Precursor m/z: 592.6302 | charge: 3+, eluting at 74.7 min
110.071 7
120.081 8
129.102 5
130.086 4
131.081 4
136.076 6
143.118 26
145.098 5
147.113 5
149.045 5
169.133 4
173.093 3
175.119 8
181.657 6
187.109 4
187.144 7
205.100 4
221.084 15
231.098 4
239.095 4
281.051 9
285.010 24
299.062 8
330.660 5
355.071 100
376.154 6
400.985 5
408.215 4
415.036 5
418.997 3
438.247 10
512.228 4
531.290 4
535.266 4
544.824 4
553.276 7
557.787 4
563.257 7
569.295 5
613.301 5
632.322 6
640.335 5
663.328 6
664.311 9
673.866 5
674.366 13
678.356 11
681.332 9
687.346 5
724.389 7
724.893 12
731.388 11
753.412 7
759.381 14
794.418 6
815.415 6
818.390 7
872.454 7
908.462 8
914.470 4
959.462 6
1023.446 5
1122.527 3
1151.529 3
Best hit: TATM[+15.9949]LQAEVHFADVAR - 0.80
Precursor neutral mass: 1774.869 Da
Annotation: 678.36 is y6, 175.12 is y1, 120.08 is imm F, 110.07 is imm H, 815.42 is y7, 613.30 is y11-NH3(2+), 145.10 is a2, 557.79 is y10(2+), 531.29 is y5, 535.27 is y14(3+), 914.47 is y8, 408.22 is y7(2+), 173.09 is b2

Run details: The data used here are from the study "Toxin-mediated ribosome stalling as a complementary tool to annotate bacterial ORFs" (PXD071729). organism=Mycobacterium tuberculosis H37Rv. Proteins were cut into peptides with trypsin. Instrument for these spectra: Orbitrap Eclipse.